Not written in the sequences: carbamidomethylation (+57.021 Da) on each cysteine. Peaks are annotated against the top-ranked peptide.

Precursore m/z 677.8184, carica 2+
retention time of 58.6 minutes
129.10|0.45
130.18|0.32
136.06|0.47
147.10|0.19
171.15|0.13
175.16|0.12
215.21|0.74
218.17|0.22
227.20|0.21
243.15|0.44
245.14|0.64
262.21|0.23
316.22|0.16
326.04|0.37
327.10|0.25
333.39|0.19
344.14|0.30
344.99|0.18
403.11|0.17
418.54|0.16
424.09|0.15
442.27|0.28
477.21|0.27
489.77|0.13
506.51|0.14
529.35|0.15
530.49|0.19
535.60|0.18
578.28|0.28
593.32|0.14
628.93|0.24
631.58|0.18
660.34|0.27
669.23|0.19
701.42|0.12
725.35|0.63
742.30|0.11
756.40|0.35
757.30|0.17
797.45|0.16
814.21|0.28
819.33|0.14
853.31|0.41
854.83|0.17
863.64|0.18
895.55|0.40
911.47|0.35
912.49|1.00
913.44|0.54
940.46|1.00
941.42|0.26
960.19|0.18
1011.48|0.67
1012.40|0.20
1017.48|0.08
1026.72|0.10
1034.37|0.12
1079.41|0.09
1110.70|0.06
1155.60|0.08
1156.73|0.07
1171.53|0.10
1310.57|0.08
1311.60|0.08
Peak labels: 129.10 -> y1-H2O, 147.10 -> y1, 218.17 -> y2, 227.20 -> b2-H2O, 245.14 -> b2, 316.22 -> a3, 326.04 -> b3-H2O, 344.14 -> b3, 477.21 -> y4, 506.51 -> y9++, 578.28 -> y5, 725.35 -> y6, 853.31 -> y7, 940.46 -> y8, 941.42 -> y8 iso1, 1011.48 -> y9, 1012.40 -> y9 iso1, 1110.70 -> y10
Rank 1: EDVASQFTCVAK
P(correct): 99%
Other candidates: none
Modifications: only the fixed ones; Calculated monoisotopic mass: 1353.6235 Da; Error: -0.9 ppm; Backbone bonds with an ion: 9 of 11; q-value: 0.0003; Protein match: CD166 antigen homolog A (alcama, Q90460)

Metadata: The sample was obtained from Danio rerio. Embryos dissociated with collagenase I; exosomes isolated from supernatant by ultracentrifugation; GFP-trap enrichment; nanoLC C18 100 min gradient on Orbitrap Fusion, HCD with ion trap MS2. The sample: material: extracellular vesicles. Digestion of the proteins employed trypsin. Note that the data were acquired on LTQ Orbitrap with HCD fragmentation. Expect fragment mass errors of up to 0.5 m/z.